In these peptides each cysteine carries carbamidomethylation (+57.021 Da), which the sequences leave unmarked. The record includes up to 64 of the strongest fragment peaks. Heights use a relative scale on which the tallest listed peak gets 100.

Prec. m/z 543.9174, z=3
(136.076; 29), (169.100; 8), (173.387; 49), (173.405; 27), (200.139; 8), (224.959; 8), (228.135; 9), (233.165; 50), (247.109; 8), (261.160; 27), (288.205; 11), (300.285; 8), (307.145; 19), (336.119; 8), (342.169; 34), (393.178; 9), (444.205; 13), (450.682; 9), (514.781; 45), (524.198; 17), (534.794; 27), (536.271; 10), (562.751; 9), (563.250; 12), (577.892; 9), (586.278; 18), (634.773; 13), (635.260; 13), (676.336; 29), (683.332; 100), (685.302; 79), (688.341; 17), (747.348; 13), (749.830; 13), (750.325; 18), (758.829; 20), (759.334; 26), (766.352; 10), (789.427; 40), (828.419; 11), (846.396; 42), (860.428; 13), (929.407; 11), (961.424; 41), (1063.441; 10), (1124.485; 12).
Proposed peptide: IFTGSYDYPAAHCK - almost certain
Chemical formula: C74H104N18O22S
Calculated mass: 1628.7293 Da
Precursor error: +0.6 ppm
Matched intensity: 60%
Bond coverage: 10 of 13
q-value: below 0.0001
Taxon: Ferrimicrobium acidiphilum
Precursor neutral mass: 1628.730 Da
Cleavage: one end was not made by the enzyme
Ion assignments: 136.076: immonium Y, 233.165: a2, 261.160: b2, 307.145: y2, 342.169: y6^2, 393.178: internal FTGS, 444.205: y3, 562.751: y9^2, 563.250: y9^2 iso1, 586.278: y5, 634.773: y11^2, 683.332: y6, 685.302: y12^2, 749.830: y13-H2O^2, 750.325: y13-NH3^2, 758.829: y13^2, 759.334: y13^2 iso1, 766.352: b7-H2O, 846.396: y7, 929.407: b8-H2O, 961.424: y8, 1124.485: y9

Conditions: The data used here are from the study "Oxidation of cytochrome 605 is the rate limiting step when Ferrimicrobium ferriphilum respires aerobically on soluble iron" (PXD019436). The sample was obtained from Ferrimicrobium acidiphilum DSM 19497. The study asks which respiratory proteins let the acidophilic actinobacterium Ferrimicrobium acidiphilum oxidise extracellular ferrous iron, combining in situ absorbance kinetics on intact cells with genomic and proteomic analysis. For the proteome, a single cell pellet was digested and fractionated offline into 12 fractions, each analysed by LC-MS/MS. Sample conditions: run type: fraction series; strain: DSM 19497; material: cells; fraction: basic reverse phase fraction 11. Enzyme used for proteolysis: trypsin. Data were collected with HCD fragmentation on Orbitrap Fusion.